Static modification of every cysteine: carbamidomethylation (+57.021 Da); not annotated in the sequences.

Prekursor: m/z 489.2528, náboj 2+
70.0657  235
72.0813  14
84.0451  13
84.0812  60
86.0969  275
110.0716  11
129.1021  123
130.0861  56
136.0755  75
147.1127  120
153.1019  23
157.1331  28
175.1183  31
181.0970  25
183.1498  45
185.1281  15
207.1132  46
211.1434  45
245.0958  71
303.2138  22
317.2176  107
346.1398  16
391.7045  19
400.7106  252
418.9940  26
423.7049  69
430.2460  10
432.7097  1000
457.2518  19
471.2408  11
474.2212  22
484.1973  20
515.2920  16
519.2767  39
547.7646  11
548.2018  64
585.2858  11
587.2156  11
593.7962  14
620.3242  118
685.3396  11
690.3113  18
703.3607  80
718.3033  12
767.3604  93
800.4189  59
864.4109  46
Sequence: IPM(+15.99)TSDGLK
ID confidence: very strong
PTMs: oxidation on M3 | Formula: C41H72N10O15S | Calculated mass: 976.4899 Da | Mass error: +1.1 ppm | Intensity explained: 86% | Cleavages seen: 7 of 8 | Order not shown by the fragments: S5-D6
Fragment assignments:
imm. P: 70.0657
imm. K-NH3: 84.0812
imm. L/I: 86.0969
y1-H2O+: 129.1021
y1-NH3+: 130.0861
y1+: 147.1127
a2+: 183.1498
b2+: 211.1434
internal PM(+15.99): 245.0958
y3+: 317.2176
internal PM(+15.99)T: 346.1398
y8-CH4SO++: 400.7106
y8-H2O++: 423.7049
y8++: 432.7097
precursor-CH4SO++: 457.2518
y5+: 519.2767
internal PM(+15.99)TSD: 548.2018
y6+: 620.3242
a7+: 690.3113
y7-CH4SO+: 703.3607
b7+: 718.3033
y7+: 767.3604
y8-CH4SO+: 800.4189
y8+: 864.4109

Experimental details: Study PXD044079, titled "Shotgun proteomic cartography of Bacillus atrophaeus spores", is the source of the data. This sample is of Bacillus atrophaeus ATCC 9372 origin. Experimental condition: strain: ATCC 9372; material: spores; extract: SDS-PAGE single band, trypsin digest. Cleavage enzyme: trypsin. Source instrument: Q Exactive HF.